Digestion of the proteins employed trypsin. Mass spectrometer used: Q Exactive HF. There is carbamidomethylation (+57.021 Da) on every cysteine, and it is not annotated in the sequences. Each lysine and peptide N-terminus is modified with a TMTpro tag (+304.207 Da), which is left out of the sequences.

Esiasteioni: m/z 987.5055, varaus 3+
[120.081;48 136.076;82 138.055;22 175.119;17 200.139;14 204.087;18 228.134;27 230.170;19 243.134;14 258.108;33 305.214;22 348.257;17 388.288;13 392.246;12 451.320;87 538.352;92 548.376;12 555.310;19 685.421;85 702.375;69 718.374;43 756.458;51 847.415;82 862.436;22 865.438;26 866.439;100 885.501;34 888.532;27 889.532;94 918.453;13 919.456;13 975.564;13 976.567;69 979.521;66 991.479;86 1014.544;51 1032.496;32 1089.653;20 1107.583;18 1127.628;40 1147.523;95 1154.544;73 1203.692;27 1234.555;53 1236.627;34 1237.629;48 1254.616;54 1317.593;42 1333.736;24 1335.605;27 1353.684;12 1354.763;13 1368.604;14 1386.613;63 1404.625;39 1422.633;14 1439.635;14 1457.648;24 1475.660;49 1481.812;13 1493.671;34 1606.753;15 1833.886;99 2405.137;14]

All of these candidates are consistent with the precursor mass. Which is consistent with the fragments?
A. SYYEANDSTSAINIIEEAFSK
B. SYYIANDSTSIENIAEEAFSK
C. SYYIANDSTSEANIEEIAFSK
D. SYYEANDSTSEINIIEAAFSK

Choice A, SYYEANDSTSAINIIEEAFSK.

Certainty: 99%
Peak labels: 1833.886: b(14); 1147.523: b(7); 538.352: y(2); 451.320: y(1); 685.421: y(3); 136.076: Y immonium; 847.415: b(4); 1234.555: b(8); 1014.544: y(6); 756.458: y(4); 1475.660: b(11)-H2O; 120.081: F immonium; 718.374: b(3); 1317.593: b(9)-H2O; 1127.628: y(7); 1404.625: b(10)-H2O; 1493.671: b(11); 885.501: y(5); 1032.496: b(6); 228.134: internal-IN; 1335.605: b(9); 305.214: whole tag; 555.310: b(2); 1606.753: b(12); 243.134: internal-IE; 200.139: internal-IN-CO; 1422.633: b(10); 2405.137: b(19)-H2O; 919.456: b(5) isotope; 918.453: b(5); 1354.763: y(9); 392.246: b(1)